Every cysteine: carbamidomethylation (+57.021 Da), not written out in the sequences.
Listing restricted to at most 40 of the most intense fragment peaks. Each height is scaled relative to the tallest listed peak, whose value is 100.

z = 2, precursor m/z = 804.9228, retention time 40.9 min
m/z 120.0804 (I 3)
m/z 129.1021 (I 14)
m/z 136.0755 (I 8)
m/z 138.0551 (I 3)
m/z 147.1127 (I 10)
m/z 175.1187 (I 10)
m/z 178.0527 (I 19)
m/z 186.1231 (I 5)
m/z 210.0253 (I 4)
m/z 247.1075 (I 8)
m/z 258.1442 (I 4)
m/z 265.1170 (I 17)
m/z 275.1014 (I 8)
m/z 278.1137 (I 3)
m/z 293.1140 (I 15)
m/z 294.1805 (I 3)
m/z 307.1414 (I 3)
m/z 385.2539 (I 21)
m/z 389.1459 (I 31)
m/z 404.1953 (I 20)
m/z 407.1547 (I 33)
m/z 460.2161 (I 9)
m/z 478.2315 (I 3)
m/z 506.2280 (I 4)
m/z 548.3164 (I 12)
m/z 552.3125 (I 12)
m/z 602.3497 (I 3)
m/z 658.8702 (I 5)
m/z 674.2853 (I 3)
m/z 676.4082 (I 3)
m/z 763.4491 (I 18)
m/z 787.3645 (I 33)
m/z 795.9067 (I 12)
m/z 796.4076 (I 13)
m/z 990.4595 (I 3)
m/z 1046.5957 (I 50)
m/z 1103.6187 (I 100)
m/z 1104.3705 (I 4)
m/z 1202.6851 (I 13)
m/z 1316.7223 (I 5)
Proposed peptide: Q(deam)YNVGPSVSKYPLR 0.99
Theoretical neutral mass: 1607.8308 Da; Share of listed intensity explained: 73%; Bond coverage: 9 of 13; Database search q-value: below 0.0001; Protein: Fibronectin (FN1, P02751); Observed mass: 1607.831 Da; Order not shown by the fragments: Q1-Y2, P6-V8, P12-L13
Fragment assignments: 136.08 [Y immonium] | 175.12 [y1+] | 265.12 [a2+] | 275.10 [b2-H2O+] | 278.11 [internal YN] | 293.11 [b2+] | 385.25 [y3+] | 389.15 [b3-H2O+] | 407.15 [b3+] | 478.23 [a4+] | 506.23 [b4+] | 548.32 [y4+] | 552.31 [y10++] | 658.87 [y12++] | 676.41 [y5+] | 763.45 [y6+] | 795.91 [parent-H2O++] | 796.41 [parent-NH3++] | 1046.60 [y9+] | 1103.62 [y10+] | 1202.69 [y11+] | 1316.72 [y12+]

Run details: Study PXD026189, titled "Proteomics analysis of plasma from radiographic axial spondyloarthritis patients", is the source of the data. Species of origin: Homo sapiens. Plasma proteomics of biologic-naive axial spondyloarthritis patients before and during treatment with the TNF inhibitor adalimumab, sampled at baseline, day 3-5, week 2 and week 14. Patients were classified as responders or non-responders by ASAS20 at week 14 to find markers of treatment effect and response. Experimental condition: material: depleted plasma; treatment: adalimumab; clinical group: axial spondyloarthritis, responder. The digest was prepared with trypsin. Instrument | Q Exactive HF.